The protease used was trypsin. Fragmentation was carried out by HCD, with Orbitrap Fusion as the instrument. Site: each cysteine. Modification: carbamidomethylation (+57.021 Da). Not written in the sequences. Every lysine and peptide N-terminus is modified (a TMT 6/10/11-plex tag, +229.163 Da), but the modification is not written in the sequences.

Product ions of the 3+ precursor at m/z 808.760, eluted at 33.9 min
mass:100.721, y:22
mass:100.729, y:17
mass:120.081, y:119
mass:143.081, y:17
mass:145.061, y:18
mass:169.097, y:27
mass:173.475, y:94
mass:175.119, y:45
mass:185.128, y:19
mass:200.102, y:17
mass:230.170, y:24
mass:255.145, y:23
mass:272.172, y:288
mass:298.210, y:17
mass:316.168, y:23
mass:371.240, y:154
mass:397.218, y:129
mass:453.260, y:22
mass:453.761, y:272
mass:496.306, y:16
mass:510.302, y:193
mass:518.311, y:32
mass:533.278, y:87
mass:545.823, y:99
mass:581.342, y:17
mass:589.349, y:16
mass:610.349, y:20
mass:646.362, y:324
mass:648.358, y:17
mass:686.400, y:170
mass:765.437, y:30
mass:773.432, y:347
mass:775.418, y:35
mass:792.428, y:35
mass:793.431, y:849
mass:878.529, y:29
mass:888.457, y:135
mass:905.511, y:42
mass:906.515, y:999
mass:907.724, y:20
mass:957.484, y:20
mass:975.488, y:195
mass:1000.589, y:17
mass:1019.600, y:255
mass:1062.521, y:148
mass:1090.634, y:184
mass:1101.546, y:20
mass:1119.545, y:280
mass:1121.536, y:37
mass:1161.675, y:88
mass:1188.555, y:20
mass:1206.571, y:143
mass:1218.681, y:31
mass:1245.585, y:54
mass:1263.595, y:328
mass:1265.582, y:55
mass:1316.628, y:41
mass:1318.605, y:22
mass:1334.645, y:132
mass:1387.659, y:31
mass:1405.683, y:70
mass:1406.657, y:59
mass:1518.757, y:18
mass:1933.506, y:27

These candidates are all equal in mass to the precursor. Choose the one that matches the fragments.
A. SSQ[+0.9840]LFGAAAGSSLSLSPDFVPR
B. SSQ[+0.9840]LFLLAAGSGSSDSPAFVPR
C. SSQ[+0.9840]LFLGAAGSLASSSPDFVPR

Select B (SSQ[+0.9840]LFLLAAGSGSSDSPAFVPR). b and y ions that find a matching peak: 7 for A, 24 for B and 10 for C.

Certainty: 0.95
Explained peaks: 906.515 (b(6)) | 793.431 (b(5)) | 773.432 (y(7)) | 1263.595 (y(13)) | 646.362 (b(4)) | 272.172 (y(2)) | 1119.545 (y(11)) | 1019.600 (b(7)) | 975.488 (y(9)) | 1090.634 (b(8)) | 686.400 (y(6)) | 371.240 (y(3)) | 1062.521 (y(10)) | 1206.571 (y(12)) | 888.457 (y(8)) | 1334.645 (y(14)) | 120.081 (immonium F) | 1161.675 (b(9)) | 533.278 (b(3)) | 1405.683 (y(15)) | 1245.585 (y(13)-H2O) | 175.119 (y(1)) | 1316.628 (y(14)-H2O) | 775.418 (b(5)-H2O) | 518.311 (y(4)) | 1218.681 (b(10)) | 1387.659 (y(15)-H2O) | 765.437 (a(5)) | 169.097 (PA internal) | 230.170 (tag ion) | 316.168 (PAF internal) | 255.145 (y(2)-NH3) | 1188.555 (y(12)-H2O) | 957.484 (y(9)-H2O) | 1101.546 (y(11)-H2O) | 185.128 (LA internal) | 145.061 (GS internal) | 1518.757 (y(16)) | 143.081 (AA internal) | 200.102 (AAG internal) | 298.210 (LLA internal) | 589.349 (y(5))